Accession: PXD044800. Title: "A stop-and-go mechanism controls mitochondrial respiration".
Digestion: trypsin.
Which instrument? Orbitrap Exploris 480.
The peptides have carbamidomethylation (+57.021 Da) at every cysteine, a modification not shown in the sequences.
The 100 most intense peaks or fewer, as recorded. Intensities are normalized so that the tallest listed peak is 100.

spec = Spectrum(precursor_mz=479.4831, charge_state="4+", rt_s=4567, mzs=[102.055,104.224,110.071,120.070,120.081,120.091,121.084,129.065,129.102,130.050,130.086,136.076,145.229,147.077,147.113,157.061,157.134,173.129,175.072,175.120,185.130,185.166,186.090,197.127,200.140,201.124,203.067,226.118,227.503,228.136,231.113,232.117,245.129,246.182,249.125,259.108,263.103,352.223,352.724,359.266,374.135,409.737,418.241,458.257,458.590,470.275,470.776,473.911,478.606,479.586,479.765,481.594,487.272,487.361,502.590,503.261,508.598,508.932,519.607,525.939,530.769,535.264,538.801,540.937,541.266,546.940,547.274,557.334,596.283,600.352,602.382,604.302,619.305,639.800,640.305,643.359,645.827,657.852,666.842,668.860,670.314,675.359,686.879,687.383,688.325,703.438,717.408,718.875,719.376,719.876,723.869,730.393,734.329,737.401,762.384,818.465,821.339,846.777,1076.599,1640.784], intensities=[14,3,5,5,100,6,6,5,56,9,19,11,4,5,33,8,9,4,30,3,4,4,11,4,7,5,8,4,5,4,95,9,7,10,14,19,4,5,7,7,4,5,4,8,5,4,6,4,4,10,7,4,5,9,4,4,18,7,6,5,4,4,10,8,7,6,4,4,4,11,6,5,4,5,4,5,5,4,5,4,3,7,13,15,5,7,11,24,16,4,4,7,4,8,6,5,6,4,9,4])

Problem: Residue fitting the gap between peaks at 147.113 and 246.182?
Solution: Peak-to-peak difference 99.069; matches valine (V), residue mass 99.068.

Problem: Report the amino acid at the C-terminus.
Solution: K (lysine).

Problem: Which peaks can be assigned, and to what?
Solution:
imm. F 120.08
y(1)-H2O 129.10
y(1) 147.11
y(12)++ 718.88
b(2)-H2O 259.11
y(1)-NH3 130.09
y(13)+++ 508.60
y(12)++ iso1 719.38
y(12)-CH4SO++ iso1 687.38
a(2) 249.13
a(1) 102.06
y(12)-CH4SO++ 686.88
y(2) 246.18
y(4) 487.36
y(6) 703.44
y(11)++ 675.36
y(3) 359.27
y(13)+++ iso1 508.93
y(13)-CH4SO++ 730.39
y(14)+++ 546.94
y(13)++ 762.38
imm. F iso1 121.08
y(5) 602.38
y(6)++ 352.22
y(11)-NH3++ 666.84
y(7) 818.47
y(11)-CH4SO++ 643.36
y(7)++ 409.74
y(14)+++ iso1 547.27
b(3)-H2O 374.14
y(12)++ iso2 719.88

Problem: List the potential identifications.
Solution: EFDSSM(ox)RLDDTDKLVK
P(correct): 99%